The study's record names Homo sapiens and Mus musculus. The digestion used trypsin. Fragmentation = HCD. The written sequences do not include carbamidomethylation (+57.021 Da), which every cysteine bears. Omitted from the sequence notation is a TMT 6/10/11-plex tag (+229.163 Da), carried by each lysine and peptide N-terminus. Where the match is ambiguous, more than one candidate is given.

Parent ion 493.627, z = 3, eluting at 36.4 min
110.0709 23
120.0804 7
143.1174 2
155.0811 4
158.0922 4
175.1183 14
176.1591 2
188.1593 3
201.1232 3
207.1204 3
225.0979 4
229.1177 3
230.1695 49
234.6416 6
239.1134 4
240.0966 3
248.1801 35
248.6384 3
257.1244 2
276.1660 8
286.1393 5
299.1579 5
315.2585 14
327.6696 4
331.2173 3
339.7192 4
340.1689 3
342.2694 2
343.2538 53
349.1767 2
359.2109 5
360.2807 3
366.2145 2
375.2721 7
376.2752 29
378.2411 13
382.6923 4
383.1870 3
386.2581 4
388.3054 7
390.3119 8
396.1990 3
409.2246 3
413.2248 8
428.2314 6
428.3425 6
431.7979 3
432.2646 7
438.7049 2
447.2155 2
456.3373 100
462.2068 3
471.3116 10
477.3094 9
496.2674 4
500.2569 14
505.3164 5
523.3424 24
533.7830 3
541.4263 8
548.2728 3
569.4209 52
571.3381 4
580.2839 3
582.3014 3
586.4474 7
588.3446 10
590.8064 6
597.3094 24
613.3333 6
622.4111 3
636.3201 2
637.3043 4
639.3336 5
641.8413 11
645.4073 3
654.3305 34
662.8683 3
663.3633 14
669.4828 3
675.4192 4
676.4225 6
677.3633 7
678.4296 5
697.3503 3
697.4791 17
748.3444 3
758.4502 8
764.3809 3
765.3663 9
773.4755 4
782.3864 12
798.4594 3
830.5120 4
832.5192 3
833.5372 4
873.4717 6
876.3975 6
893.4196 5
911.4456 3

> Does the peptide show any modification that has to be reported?
Negative.

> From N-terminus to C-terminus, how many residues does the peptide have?
Number of residues: 11.

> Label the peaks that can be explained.
H immonium at 110.07, GP internal at 155.08, y1-NH3+ at 158.09, y1+ at 175.12, SH internal at 225.10, cleaved tag at 230.17, HT internal at 239.11, QQ internal at 257.12, y2+ at 276.17, y5++ at 299.16, a1+ at 315.26, y6++ at 327.67, b1+ at 343.25, y7-H2O++ at 382.69, y7-NH3++ at 383.19, y3-NH3+ at 396.20, y3+ at 413.22, a2+ at 428.34, y8-NH3++ at 447.22, b2+ at 456.34, y4+ at 500.26, a3+ at 541.43, b3+ at 569.42, y5-NH3+ at 580.28, y5+ at 597.31, y6-H2O+ at 636.32, y6-NH3+ at 637.30, y6+ at 654.33, a4+ at 669.48, b4+ at 697.48, y7-H2O+ at 764.38, y7-NH3+ at 765.37, y7+ at 782.39, y8-NH3+ at 893.42

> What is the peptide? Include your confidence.
- LLIQQGPSHTR, 99%

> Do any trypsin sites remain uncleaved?
Missed cleavages: none.

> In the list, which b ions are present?
b1, b2, b3 and b4.